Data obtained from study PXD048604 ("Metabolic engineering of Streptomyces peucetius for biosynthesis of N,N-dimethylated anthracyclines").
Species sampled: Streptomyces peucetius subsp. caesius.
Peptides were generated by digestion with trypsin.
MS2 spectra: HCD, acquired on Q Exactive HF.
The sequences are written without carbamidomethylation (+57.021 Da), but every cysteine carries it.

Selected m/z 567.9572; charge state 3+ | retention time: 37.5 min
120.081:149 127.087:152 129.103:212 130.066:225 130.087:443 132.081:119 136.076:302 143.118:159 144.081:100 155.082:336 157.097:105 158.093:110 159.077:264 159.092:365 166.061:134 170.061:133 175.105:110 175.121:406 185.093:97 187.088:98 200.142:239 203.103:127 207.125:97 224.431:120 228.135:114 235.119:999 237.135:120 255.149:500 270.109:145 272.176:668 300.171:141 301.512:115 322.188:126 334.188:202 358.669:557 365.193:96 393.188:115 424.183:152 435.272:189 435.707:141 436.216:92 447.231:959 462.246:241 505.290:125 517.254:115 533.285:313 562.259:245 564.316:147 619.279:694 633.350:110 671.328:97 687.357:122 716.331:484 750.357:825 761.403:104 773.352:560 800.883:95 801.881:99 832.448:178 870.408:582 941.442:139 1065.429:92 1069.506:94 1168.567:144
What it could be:
#1 WLPHVQAPGPGDGAGSR: 99%
Chemical formula: C75H112N24O22
Theoretical neutral mass: 1700.8383 Da
Precursor error: +6.7 ppm
Backbone bonds with an ion: 11 of 16
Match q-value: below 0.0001
Protein's organism: Streptomyces peucetius
Measured neutral mass: 1700.850 Da
Ion assignments: PH internal at 235.119, y5 at 447.231, y7 at 619.279, a2 at 272.176, y10 at 870.408, y9 at 773.352, y8++ at 358.669, y8 at 716.331, y1 at 175.121, W immonium at 159.092, PG internal at 155.082, b10-H2O++ at 533.285, y6 at 562.259, PHVQ internal at 462.246, PHV internal at 334.188, b7 at 832.448, PGPGD internal at 424.183, PG-CO internal at 127.087, PGD internal at 270.109, y13 at 1168.567, b2 at 300.171, y10++ at 435.707, y11 at 941.442, HV internal at 237.135, VQ internal at 228.135, b5 at 633.350, y1-NH3 at 158.093, b6 at 761.403, PH-CO internal at 207.125, HVQ internal at 365.193, y12 at 1069.506